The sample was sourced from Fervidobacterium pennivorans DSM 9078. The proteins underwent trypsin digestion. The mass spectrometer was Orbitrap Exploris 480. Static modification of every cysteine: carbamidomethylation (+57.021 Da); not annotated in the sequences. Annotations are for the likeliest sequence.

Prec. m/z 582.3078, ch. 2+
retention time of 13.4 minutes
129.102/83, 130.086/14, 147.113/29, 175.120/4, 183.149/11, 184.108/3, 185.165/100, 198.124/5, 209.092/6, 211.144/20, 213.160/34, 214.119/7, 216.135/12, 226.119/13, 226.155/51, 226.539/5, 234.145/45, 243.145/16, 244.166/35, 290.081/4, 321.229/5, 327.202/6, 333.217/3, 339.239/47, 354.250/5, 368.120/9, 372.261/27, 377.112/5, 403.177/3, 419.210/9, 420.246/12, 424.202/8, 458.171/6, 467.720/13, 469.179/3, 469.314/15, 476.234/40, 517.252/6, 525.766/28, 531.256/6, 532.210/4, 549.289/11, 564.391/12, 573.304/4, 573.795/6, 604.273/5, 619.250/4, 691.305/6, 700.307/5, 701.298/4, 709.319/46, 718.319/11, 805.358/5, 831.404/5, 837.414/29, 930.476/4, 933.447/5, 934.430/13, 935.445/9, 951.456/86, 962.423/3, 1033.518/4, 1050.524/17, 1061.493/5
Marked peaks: 147.113 is y1 +K | 234.145 is y2 +S | 333.217 is y3 +V | 420.246 is y4 +S | 549.289 is y5 +E | 709.319 is y6 +C | 837.414 is y7 +K | 419.210 is y7++ | 951.456 is y8 +N | 476.234 is y8++ | 1050.524 is y9 +V | 525.766 is y9++ | 213.160 is b2 +IV | 327.202 is b3 +N | 831.404 is b7 | 930.476 is b8 +V | 129.102 is y1-H2O | 130.086 is y1-NH3 | 216.135 is y2-H2O | 691.305 is y6-H2O | 933.447 is y8-H2O | 934.430 is y8-NH3 | 467.720 is y8-NH3++ | 517.252 is y9-NH3++ | 185.165 is a2 | 573.304 is prec-H2O++ | 573.795 is prec-NH3++ | 214.119 is internal VN | 243.145 is internal NK | 290.081 is internal CE | 377.112 is internal CES | 403.177 is internal NKC
Best candidate: IVNKCESVSK (0.99)
Chemical formula: C48H86N14O17S; Calculated mass: 1162.6016 Da; Share of listed intensity explained: 66%; Backbone bonds with an ion: 9 of 9; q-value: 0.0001; Residues the ladder does not order: none